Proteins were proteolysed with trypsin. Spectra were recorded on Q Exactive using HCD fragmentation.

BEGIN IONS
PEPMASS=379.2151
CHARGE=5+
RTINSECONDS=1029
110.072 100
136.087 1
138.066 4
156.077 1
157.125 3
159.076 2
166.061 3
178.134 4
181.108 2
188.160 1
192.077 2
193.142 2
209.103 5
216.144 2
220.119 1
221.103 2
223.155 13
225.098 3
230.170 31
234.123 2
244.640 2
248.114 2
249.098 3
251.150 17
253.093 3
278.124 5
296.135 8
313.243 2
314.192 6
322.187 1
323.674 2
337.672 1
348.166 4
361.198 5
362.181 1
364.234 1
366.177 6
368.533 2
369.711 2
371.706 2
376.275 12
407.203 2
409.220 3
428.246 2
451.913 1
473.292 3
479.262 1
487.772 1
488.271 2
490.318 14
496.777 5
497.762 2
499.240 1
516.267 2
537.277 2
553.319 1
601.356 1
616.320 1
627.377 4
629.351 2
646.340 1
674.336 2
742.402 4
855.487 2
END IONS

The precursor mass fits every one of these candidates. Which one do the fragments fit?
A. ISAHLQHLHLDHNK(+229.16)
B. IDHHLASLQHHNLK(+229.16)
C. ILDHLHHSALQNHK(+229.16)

ISAHLQHLHLDHNK(+229.16), option A. Matched b and y ions stand at 11 for A, 3 for B and 4 for C.

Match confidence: 0.99
Explained peaks: 110.07 is imm(H), 159.08 is internal SA, 181.11 is internal AH-CO, 209.10 is internal AH, 223.16 is internal HL-CO, 225.10 is internal DH-CO, 230.17 is intact tag, 251.15 is internal HL, 253.09 is internal DH, 278.12 is internal SAH-H2O, 296.14 is internal SAH, 314.19 is y3^2, 322.19 is internal AHL, 364.23 is internal LHL, 366.18 is internal HLD, 371.71 is y4^2, 376.28 is y1, 409.22 is b4, 428.25 is y5^2, 473.29 is y2-NH3, 479.26 is internal LHLD, 487.77 is y6-H2O^2, 490.32 is y2, 496.78 is y6^2, 516.27 is internal HLQH, 553.32 is y7^2, 627.38 is y3, 742.40 is y4, 855.49 is y5